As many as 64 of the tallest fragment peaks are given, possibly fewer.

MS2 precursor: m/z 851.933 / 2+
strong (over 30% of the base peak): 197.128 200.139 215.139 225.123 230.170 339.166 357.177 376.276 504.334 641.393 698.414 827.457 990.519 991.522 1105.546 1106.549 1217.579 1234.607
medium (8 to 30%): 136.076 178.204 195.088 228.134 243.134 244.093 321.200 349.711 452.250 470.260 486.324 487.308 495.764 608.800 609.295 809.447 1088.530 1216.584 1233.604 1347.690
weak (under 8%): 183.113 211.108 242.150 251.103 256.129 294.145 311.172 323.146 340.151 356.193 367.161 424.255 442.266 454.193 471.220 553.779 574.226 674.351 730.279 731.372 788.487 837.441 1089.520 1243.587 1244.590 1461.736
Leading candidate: EINLQDYEGHQK(+229.16) (near certain)
Modifications: a TMT 6/10/11-plex tag on K12 | Intensity explained: 69% | Cleavages seen: 10 of 11 | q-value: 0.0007 | Measured neutral mass: 1701.851 Da | Order taken from the database: E1-I2
Peak annotations:
- imm(Y), 136.08
- int. GH, 195.09
- int. IN-28, 200.14
- a2, 215.14
- b2-18, 225.12
- int. IN, 228.13
- whole tag, 230.17
- int. LQ, 242.15
- b2, 243.13
- int. QD, 244.09
- int. GHQ, 323.15
- b3-18, 339.17
- b3-17, 340.15
- int. NLQ, 356.19
- b3, 357.18
- y1, 376.28
- a4, 442.27
- b4-18, 452.25
- b4, 470.26
- int. NLQD, 471.22
- y2-18, 486.32
- y2-17, 487.31
- y6(2+), 495.76
- y2, 504.33
- y3, 641.39
- y4, 698.41
- y5-18, 809.45
- y5, 827.46
- y6, 990.52
- y7-17, 1088.53
- y7, 1105.55
- y8-17, 1216.58
- y8, 1233.60

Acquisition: The material is from Mus musculus. Proteins were subjected to digestion with trypsin. MS instrument: Orbitrap Fusion Lumos | fragmentation: HCD.